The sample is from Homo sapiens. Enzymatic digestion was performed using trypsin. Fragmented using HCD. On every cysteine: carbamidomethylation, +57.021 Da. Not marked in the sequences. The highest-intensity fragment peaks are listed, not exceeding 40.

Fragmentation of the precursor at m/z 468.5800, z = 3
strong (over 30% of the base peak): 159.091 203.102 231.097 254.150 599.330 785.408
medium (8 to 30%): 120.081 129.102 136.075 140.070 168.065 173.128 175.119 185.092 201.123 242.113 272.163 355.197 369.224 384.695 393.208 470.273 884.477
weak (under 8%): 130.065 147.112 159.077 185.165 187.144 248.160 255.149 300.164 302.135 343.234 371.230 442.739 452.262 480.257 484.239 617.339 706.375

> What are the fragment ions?
175.119: y1 +R
369.224: y3 +PP
470.273: y4 +T
617.339: y5 +F
231.097: b2 +TE
302.135: b3 +A
452.262: y4-H2O
599.330: y5-H2O
785.408: y6-H2O
393.208: y6-H2O(2+)
884.477: y7-H2O
442.739: y7-H2O(2+)
484.239: b5-H2O
203.102: a2
159.077: int. AS
173.128: int. SL-CO
201.123: int. SL
254.150: int. ASL-H2O
272.163: int. ASL
371.230: int. ASLV
120.081: F immonium
159.091: W immonium

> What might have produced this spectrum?
TEASLVWFTPPR [very likely, 90%]

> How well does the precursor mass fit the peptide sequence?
-4.5 ppm, based on a calculated m/z of 468.5821.

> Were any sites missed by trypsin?
The peptide contains none.